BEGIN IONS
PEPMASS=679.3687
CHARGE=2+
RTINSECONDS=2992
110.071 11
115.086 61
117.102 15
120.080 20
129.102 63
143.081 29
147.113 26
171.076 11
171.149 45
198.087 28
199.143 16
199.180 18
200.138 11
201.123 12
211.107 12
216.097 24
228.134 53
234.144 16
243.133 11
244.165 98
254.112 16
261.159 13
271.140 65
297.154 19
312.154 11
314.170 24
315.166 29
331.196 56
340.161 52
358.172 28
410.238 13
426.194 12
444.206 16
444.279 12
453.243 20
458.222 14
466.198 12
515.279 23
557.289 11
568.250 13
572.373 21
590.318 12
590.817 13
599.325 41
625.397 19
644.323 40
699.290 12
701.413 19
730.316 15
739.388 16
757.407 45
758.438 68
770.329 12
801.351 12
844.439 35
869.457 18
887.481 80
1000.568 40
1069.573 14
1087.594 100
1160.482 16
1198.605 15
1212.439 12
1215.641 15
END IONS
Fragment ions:
147.113 → y1 +K
244.165 → y2 +P
331.196 → y3 +S
444.279 → y4 +L
572.373 → y5 +K
701.413 → y6 +E
758.438 → y7 +G
887.481 → y8 +E
1000.568 → y9 +L
1087.594 → y10 +S
1215.641 → y11 +Q
143.081 → b1 +[Carbamyl]-V
271.140 → b2 +Q
358.172 → b3 +S
129.102 → y1-H2O
314.170 → y3-NH3
1069.573 → y10-H2O
599.325 → y11-H2O++
254.112 → b2-NH3
340.161 → b3-H2O
453.243 → b4-H2O
115.086 → a1
198.087 → QS-H2O internal
201.123 → SL internal
216.097 → QS internal
243.133 → LE internal
297.154 → GEK-H2O internal
315.166 → GEK internal
444.206 → EGEK internal
458.222 → QSLE internal
Putative peptide: [Carbamyl]-VQSLEGEKLSPK - 0.99
Mods: carbamylation on the N-terminus | Theoretical neutral mass: 1356.7249 Da | Mass error: -1.5 ppm | Share of listed intensity explained: 64% | Cleavages seen: 11 of 11 | Protein: Microtubule-associated protein 1B (MAP1B, P46821) | Location: 1770-1781 | Protein's organism: Homo sapiens | Observed mass: 1356.723 Da

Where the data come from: Material from Homo sapiens was analysed. The sample: clinical group: histologically normal; time: adult; material: spinal cord; extract: basic reversed-phase peptide fractionation; method: basic reversed-phase fractionation, LTQ Orbitrap Elite; fraction: 23. The proteins had been digested by trypsin. Fragmented by HCD.